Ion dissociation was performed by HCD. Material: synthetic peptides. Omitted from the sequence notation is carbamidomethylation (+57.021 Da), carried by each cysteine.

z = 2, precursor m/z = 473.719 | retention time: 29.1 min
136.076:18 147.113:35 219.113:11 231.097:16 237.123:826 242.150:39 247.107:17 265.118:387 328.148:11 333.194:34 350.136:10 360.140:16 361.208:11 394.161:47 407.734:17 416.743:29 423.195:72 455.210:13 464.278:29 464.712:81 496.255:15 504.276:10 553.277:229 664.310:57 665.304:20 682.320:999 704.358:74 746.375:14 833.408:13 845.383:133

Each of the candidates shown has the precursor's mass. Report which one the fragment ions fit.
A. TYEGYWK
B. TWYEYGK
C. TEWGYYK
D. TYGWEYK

A. Matched b and y ions stand at 9 for A, 3 for B, 4 for C and 5 for D.

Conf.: 0.99
Fragment matches: immonium Y = 136.076, y1 = 147.113, a2 = 237.123, b2-H2O = 247.107, b2 = 265.118, y2 = 333.194, YEG internal = 350.136, b3 = 394.161, y6^2 = 423.195, precursor-H2O^2 = 464.712, y3 = 496.255, y4 = 553.277, y5-H2O = 664.310, y5 = 682.320, y6 = 845.383